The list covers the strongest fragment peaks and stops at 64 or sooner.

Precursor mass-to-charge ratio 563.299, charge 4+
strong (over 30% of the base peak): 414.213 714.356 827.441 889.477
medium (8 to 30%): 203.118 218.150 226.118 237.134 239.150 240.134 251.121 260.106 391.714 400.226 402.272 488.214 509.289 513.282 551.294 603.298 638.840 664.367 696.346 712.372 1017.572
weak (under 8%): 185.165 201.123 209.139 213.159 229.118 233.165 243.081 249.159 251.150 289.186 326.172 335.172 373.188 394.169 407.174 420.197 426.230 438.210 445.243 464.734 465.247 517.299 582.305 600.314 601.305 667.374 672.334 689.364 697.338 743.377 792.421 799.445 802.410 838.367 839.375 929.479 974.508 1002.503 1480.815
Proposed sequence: YIHVSNLFMQKPQFDLAAK, probability 0.99
Formula: C105H160N26O27S; Calculated mass: 2249.1667 Da; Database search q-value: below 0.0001; Source protein: Acetylornithine aminotransferase (argD, P59316); Species: Chlorobaculum tepidum; Neutral mass: 2249.167 Da
Peak identities: 201.123 is y2-NH3; 209.139 is internal-HV-CO; 218.150 is y2; 226.118 is internal-PQ; 229.118 is internal-DL; 237.134 is internal-HV; 249.159 is a2; 251.150 is internal-IH; 260.106 is internal-MQ; 289.186 is y3; 373.188 is internal-PQF; 402.272 is y4; 407.174 is internal-FMQ; 414.213 is b3; 426.230 is y11³⁺; 438.210 is internal-HVSN; 445.243 is y8²⁺; 488.214 is internal-PQFD; 509.289 is y9²⁺; 513.282 is b4; 517.299 is y5; 582.305 is b5-H2O; 600.314 is b5; 638.840 is y11²⁺; 664.367 is y6; 672.334 is internal-PQFDLA; 696.346 is b6-H2O; 712.372 is y12²⁺; 714.356 is b6; 792.421 is y7; 799.445 is a7; 827.441 is b7; 889.477 is y8; 974.508 is b8; 1017.572 is y9

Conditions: The sample analysed here came from Chlorobaculum tepidum TLS. Experimental condition: material: whole cell lysate; time: 20 hours post incubation. Cleaved with trypsin. Fragmentation mode: HCD.